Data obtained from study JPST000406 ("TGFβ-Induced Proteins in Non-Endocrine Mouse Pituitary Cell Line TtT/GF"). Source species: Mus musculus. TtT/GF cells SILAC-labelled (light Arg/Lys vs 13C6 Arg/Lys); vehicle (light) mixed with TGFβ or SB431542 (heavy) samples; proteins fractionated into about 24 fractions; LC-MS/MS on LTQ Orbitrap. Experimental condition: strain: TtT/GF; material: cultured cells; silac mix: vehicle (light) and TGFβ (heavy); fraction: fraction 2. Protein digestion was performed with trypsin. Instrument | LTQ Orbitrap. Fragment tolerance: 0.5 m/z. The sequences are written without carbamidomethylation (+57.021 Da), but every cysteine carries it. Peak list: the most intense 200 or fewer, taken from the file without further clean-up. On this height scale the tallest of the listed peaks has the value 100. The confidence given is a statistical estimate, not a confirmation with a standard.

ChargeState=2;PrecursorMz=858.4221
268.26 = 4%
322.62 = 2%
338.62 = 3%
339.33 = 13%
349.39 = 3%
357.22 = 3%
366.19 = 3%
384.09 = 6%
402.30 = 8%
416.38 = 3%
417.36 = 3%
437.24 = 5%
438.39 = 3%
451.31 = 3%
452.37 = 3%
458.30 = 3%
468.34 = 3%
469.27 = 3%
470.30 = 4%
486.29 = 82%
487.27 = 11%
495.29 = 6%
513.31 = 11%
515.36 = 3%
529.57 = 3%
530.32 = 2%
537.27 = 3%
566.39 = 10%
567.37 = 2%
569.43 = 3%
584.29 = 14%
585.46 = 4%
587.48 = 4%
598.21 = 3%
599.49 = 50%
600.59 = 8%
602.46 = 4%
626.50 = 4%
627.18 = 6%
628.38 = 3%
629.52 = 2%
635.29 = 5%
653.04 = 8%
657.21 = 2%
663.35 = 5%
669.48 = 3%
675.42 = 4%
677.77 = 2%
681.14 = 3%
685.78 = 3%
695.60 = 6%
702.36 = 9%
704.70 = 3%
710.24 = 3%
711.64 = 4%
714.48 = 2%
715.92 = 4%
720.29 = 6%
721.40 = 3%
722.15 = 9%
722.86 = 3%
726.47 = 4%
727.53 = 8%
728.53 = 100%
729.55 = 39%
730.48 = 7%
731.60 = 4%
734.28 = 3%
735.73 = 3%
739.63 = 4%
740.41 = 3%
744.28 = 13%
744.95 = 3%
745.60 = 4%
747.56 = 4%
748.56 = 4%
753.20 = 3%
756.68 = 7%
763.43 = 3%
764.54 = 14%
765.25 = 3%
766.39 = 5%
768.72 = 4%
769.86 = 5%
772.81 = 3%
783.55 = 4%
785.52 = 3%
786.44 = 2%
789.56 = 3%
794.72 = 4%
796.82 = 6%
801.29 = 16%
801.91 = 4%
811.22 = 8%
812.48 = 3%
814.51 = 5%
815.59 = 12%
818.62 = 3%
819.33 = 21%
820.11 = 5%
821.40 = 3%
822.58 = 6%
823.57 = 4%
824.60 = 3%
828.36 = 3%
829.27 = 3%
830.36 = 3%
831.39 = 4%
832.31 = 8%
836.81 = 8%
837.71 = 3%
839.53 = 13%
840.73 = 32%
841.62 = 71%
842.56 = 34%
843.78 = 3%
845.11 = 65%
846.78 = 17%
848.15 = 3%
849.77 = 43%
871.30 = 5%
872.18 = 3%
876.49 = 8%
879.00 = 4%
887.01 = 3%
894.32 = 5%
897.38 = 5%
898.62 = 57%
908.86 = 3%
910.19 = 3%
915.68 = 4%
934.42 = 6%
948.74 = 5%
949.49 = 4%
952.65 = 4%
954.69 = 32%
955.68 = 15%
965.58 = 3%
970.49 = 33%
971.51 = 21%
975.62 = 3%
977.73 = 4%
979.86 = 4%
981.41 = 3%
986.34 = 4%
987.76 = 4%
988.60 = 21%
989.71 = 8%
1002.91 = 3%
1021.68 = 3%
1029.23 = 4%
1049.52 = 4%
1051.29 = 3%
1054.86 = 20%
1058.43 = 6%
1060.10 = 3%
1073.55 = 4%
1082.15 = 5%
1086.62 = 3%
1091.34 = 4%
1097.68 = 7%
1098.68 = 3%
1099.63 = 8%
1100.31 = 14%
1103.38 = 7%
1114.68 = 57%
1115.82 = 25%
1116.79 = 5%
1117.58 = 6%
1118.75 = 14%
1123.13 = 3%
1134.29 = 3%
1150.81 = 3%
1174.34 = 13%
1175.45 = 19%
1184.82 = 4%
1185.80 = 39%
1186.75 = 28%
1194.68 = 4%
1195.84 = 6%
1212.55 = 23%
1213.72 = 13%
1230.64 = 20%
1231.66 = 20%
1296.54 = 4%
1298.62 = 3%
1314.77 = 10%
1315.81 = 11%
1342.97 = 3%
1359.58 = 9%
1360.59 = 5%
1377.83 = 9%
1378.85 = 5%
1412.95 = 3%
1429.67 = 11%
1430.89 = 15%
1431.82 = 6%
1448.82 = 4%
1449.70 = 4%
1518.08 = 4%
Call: GAGTDEACLIEIFASR[Label:13C(6)]
Confidence in the match: secure
Formula: C66[13C]6H116N20O26S; Calculated monoisotopic mass: 1714.8292 Da; Matched intensity: 46%; Bonds covered: 10 of 15; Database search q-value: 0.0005; From protein: Annexin A11 (Anxa11, P97384); Protein positions: 285-300; Measured neutral mass: 1714.830 Da
Assignments:
y(2)	268.26
y(3)	339.33
b(5)	402.30
y(4)-18	468.34
y(4)	486.29
y(4) isotope	487.27
b(6)-18	513.31
b(7)-18	584.29
b(7)-18 isotope	585.46
y(5)	599.49
y(5) isotope	600.59
y(6)	728.53
y(6) isotope	729.55
b(8)-18	744.28
y(7)	841.62
y(7) isotope	842.56
precursor-18^2+	849.77
y(8)	954.69
y(8) isotope	955.68
b(10)-18	970.49
b(10)-18 isotope	971.51
b(10)	988.60
b(10) isotope	989.71
y(9)-17	1097.68
y(9)-17 isotope	1098.68
b(11)-18	1099.63
y(9)	1114.68
y(9) isotope	1115.82
b(11)	1117.58
y(10)	1185.80
y(10) isotope	1186.75
b(12)	1230.64
y(11)	1314.77
b(13)	1377.83
b(13) isotope	1378.85
b(14)	1448.82